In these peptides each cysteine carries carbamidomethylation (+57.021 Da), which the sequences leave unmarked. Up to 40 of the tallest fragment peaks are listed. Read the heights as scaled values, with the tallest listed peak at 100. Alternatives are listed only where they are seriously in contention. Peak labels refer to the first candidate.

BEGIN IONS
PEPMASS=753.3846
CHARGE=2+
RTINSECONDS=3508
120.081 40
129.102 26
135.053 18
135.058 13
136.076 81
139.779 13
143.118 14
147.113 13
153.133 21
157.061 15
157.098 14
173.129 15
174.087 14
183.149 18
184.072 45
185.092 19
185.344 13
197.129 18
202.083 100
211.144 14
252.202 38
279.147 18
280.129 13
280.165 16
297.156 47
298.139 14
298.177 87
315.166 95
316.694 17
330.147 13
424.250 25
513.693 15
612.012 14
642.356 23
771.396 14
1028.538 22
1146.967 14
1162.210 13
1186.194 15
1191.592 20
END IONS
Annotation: 120.081 (immonium F); 136.076 (immonium Y); 153.133 (y1); 174.087 (a2); 184.072 (b2-H2O); 202.083 (b2); 252.202 (y2); 297.156 (b3-H2O); 298.139 (b3-NH3); 315.166 (b3); 424.250 (y4); 642.356 (y6); 771.396 (y7); 1028.538 (y10); 1191.592 (y11)
Peptide: NSIYSGLEAFGDVK(+6.02) (very high, 99%)
Precursor error: +2.8 ppm
Intensity explained: 57%
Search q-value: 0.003
Protein: Hydroxymethylglutaryl-CoA synthase, cytoplasmic (Hmgcs1, Q8JZK9)
Observed mass: 1504.755 Da
Residues whose order the peaks leave open: N1-S2, S5-L7, A9-F10, G11-D12

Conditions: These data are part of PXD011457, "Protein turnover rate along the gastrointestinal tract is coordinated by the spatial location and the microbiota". Origin (species): Mus musculus. Proteins were proteolysed with trypsin. Frag. method: HCD.